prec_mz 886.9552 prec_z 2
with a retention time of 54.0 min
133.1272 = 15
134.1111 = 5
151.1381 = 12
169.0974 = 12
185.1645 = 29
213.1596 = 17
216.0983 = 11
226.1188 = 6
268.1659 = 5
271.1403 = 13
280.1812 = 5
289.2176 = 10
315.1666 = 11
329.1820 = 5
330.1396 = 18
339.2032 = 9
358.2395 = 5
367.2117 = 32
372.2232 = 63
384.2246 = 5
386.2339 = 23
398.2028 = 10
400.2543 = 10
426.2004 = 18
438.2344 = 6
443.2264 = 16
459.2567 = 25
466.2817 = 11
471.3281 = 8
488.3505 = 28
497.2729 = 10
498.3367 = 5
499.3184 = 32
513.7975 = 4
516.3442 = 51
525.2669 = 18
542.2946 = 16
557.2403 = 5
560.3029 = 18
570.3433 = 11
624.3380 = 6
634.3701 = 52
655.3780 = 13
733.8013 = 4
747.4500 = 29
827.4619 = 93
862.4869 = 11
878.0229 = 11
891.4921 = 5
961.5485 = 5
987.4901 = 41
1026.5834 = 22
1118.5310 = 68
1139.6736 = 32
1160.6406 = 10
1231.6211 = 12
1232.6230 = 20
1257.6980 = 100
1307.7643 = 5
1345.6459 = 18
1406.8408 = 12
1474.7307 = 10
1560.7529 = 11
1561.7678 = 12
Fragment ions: 185.1645 a2 | 213.1596 b2 | 216.0983 int. SGA | 226.1188 int. PGA | 268.1659 int. PGL | 329.1820 int. LSGA | 330.1396 int. SGAN | 339.2032 b4-H2O | 372.2232 y4 | 459.2567 y5 | 525.2669 b6-NH3 | 542.2946 b6 | 560.3029 y6 | 655.3780 b7 | 827.4619 y9 | 987.4901 y10 | 1118.5310 y11 | 1231.6211 y12 | 1345.6459 y13 | 1560.7529 y16 | 1561.7678 y16 13C
Likeliest peptide: VLSGANIMC(+57.02)PGLTSPGAK
P(correct): 99%
PTMs: carbamidomethylation on C9
Mass error: -0.1 ppm
Intensity explained: 42%
Stretches of unproven order: V1-L2, S3-A5, P10-L12, P15-K18

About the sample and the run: Sample: Homo sapiens. Fragmentation type: HCD.